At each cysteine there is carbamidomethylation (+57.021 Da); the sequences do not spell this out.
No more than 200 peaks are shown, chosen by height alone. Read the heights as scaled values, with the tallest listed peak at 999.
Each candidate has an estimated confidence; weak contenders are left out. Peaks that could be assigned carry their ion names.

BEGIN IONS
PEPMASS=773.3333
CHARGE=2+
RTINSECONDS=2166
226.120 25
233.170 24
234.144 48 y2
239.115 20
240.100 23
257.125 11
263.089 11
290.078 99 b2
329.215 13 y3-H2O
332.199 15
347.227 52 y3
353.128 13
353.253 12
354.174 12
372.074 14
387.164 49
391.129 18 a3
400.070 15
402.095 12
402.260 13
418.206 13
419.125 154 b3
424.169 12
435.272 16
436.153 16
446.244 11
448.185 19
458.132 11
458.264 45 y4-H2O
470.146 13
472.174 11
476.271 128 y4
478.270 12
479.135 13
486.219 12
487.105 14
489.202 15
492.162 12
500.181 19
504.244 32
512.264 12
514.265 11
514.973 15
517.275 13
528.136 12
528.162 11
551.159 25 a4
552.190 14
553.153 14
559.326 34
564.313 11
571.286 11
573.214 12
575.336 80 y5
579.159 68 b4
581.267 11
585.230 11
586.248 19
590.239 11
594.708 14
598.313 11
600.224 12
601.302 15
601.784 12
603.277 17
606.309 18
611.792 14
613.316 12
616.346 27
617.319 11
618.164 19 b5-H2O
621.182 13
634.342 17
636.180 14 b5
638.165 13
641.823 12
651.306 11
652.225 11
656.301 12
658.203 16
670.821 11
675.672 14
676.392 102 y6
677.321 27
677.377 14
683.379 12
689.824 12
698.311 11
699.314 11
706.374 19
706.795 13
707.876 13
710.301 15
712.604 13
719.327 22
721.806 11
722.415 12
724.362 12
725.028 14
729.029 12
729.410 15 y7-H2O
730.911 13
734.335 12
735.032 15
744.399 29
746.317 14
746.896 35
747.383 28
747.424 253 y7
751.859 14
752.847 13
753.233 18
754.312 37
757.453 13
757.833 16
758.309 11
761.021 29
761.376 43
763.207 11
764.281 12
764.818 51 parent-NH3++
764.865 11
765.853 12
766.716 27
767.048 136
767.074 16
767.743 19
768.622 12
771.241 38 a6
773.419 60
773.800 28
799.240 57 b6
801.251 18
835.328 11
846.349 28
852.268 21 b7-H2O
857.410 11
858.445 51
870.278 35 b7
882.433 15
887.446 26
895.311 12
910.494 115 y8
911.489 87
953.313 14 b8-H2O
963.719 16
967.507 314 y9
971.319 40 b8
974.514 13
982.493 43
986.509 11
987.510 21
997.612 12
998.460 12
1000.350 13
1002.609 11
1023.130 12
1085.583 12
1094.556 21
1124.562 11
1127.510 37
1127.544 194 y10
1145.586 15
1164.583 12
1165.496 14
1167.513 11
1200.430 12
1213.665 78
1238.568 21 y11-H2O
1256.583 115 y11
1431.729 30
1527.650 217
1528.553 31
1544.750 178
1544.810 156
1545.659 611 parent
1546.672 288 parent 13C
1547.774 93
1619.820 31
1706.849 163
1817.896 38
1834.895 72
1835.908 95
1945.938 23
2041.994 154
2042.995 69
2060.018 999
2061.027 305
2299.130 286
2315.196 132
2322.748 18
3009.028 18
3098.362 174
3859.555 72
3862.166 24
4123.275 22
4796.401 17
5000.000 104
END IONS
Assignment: CEECGYATVELSK, 99%
Modified residues: only the fixed ones
Chemical formula: C63H100N16O25S2
Matched intensity: 33%
Cleavages seen: 10 of 12
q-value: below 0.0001
Measured neutral mass: 1544.652 Da
Likely co-fragmented peptide: FIAQVQNQVQNAGK/2 at m/z 772.92, with 332.199 [b3], 517.275 [y5], 559.326 [b5], 616.346 [y6], 744.399 [y7], 858.445 [y8]

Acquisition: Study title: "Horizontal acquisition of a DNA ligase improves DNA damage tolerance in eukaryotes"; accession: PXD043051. Biological source: Adineta vaga. Experimental condition: material: whole animal soluble protein extract. The protease here was trypsin. The mass spectrometer was timsTOF Pro.